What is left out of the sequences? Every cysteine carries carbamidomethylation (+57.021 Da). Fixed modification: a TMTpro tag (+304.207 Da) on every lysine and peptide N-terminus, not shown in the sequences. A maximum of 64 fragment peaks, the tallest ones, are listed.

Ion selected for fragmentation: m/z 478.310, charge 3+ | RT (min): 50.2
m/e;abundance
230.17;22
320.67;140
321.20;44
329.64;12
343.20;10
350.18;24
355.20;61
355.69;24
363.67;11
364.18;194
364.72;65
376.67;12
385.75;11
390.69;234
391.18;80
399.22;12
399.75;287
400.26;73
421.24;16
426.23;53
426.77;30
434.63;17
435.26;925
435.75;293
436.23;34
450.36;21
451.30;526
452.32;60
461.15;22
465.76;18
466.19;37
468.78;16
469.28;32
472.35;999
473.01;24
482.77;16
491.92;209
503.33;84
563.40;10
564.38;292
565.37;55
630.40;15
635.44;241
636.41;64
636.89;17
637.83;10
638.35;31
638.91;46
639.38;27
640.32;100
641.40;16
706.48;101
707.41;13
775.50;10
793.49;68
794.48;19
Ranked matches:
#1 VVHSAAIK 99%
Formula: C53[13C]14H115N13[15N]4O16
Theoretical neutral mass: 1431.9059 Da
Matched intensity: 81%
Protein match: Putative membrane protein (KY5_1313, A0A291Q3M7)
Location: 512-519
Taxon: Streptomyces formicae
Precursor neutral mass: 1431.908 Da
Stretches of unproven order: V1-V2
Marked peaks: 451.30 -> y1 +K, 564.38 -> y2 +I, 635.44 -> y3 +A, 706.48 -> y4 +A, 793.49 -> y5 +S, 503.33 -> b2 +VV, 640.32 -> b3 +H, 320.67 -> b3 2+, 364.18 -> b4 2+ +S, 399.75 -> b5 2+ +A, 435.26 -> b6 2+ +A, 491.92 -> b7 2+ +I, 355.20 -> b4-H2O 2+, 390.69 -> b5-H2O 2+, 426.23 -> b6-H2O 2+, 472.35 -> prec-H2O 3+, 452.32 -> y1 isotope, 565.37 -> y2 isotope, 636.41 -> y3 isotope, 641.40 -> b3 isotope, 707.41 -> y4 isotope, 794.48 -> y5 isotope

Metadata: Material from Streptomyces formicae was analysed. Experimental condition: material: whole-cell biomass; medium: SFM agar; time: 5 days growth. The proteins had been digested by trypsin. Precursors were fragmented using CID; instrument: Orbitrap Eclipse. Fragment masses are of low resolution, good to about 0.5 m/z.